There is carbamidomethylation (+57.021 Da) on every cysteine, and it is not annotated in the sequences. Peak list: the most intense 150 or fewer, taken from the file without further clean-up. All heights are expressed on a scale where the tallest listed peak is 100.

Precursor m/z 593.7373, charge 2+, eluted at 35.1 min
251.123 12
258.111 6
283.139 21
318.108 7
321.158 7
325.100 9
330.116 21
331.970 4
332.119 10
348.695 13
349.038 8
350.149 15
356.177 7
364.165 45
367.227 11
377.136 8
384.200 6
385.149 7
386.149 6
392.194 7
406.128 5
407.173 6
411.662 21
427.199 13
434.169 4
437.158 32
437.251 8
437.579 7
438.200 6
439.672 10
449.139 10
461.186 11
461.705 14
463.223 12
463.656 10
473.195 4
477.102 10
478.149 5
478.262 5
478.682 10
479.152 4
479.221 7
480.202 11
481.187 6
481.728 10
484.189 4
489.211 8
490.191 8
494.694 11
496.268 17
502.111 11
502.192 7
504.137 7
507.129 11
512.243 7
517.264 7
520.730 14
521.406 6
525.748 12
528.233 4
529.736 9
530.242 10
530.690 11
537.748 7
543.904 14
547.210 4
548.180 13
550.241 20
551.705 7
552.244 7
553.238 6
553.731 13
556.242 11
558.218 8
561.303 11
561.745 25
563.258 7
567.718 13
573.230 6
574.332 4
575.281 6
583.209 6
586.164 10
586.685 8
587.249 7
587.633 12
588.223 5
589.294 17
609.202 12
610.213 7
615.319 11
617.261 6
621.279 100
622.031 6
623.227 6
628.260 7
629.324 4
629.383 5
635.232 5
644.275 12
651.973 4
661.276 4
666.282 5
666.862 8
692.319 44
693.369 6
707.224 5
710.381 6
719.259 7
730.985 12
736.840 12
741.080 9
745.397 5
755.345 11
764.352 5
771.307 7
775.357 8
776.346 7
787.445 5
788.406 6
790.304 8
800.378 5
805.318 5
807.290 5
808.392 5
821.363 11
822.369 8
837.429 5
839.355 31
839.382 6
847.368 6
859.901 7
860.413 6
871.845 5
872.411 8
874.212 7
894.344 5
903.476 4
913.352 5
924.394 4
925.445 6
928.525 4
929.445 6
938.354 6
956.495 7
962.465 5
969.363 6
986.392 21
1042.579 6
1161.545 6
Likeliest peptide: EAM[Oxidation]M[Oxidation]AAWCGK [99%]
Elemental formula: C48H75N13O16S3
Theoretical neutral mass: 1185.4617 Da
Cleavages seen: 6 of 9
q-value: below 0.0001
Protein match: Dihydrolipoyl dehydrogenase, mitochondrial (dld1, O00087)
Protein positions: 498-507
Species: Schizosaccharomyces pombe
Neutral mass: 1185.460 Da
Explained peaks: y5 at 621.279; y3 at 364.165; y6 at 692.319; y7 at 839.355; b3-H2O at 330.116; y8 at 986.392; y4 at 550.241; b5-H2O at 548.180; y7-CH4SO at 775.357; y8-NH3 at 969.363; b6-CH4SO at 573.230

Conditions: The sample under study is from Schizosaccharomyces pombe 927. Sample details: material: mitochondria; extract: anti-cMyc immunoprecipitate. Digestion protease: trypsin. What were the spectra measured on? timsTOF Pro.